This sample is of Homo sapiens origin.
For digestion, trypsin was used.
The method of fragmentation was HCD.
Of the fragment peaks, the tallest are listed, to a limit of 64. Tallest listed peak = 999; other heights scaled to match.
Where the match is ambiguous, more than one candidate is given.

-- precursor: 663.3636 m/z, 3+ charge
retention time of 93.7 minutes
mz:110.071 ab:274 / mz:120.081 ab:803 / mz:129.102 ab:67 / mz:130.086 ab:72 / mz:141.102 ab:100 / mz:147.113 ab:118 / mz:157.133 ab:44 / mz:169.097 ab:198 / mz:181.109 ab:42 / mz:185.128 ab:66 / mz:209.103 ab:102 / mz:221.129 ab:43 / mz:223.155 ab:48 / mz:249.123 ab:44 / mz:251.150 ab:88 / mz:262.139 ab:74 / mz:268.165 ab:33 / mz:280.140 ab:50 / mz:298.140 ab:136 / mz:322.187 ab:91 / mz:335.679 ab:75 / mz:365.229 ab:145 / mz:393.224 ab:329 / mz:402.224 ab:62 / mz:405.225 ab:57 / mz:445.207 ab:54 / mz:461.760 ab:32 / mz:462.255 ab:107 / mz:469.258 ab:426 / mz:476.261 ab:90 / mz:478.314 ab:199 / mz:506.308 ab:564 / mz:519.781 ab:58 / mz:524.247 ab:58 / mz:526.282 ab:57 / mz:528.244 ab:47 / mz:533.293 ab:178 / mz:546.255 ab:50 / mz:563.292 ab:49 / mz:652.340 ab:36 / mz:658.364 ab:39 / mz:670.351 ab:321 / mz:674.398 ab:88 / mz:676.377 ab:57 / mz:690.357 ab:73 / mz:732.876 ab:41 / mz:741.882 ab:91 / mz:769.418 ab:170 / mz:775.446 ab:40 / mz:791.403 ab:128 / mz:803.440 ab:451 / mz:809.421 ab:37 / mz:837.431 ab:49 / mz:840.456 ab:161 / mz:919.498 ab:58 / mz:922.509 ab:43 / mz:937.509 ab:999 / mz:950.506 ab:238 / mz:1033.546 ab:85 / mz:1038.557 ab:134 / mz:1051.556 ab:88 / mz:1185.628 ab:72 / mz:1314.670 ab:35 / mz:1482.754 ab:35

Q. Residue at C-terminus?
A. Residue: lysine (K).

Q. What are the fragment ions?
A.
  147.113 y1
  262.139 y2
  462.255 y4
  533.293 y5
  670.351 y6
  335.679 y6^2
  769.418 y7
  840.456 y8
  937.509 y9
  469.258 y9^2
  1038.557 y10
  519.781 y10^2
  1185.628 y11
  1314.670 y12
  1482.754 y14
  741.882 y14^2
  185.128 b2
  393.224 b4
  506.308 b5
  674.398 b7
  803.440 b8
  402.224 b8^2
  950.506 b9
  1051.556 b10
  526.282 b10^2
  129.102 y1-H2O
  130.086 y1-NH3
  652.340 y6-H2O
  919.498 y9-H2O
  732.876 y14-H2O^2
  1033.546 b10-H2O
  157.133 a2
  365.229 a4
  478.314 a5
  775.446 a8
  922.509 a9
  141.102 internal PA-CO
  169.097 internal PA
  181.109 internal AH-CO
  209.103 internal AH
  221.129 internal FT-CO
  223.155 internal HL-CO
  249.123 internal FT
  251.150 internal HL
  268.165 internal PAV
  280.140 internal AAH
  298.140 internal PAE
  322.187 internal AHL
  405.225 internal PAVH
  445.207 internal PAEF
  476.261 internal PAVHA
  546.255 internal PAEFT
  563.292 internal PAVHAS
  110.071 H immonium
  120.081 F immonium

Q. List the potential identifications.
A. LAAHLPAEFTPAVHASLDK
Probability: 99%
Alternatives: nothing close

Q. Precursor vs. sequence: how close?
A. The calculated m/z comes out at 663.3582, for an error of +8.2 ppm.

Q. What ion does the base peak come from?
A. What appears at m/z 937.509 is y9, namely the last 9 residues (PAVHASLDK), charge 1+.

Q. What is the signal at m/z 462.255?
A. The signal at m/z 462.255 corresponds to y4, namely the last 4 residues (SLDK), charge 1+.

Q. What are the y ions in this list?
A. y1, y2, y4, y5, y6, y7, y8, y9, y10, y11, y12 and y14.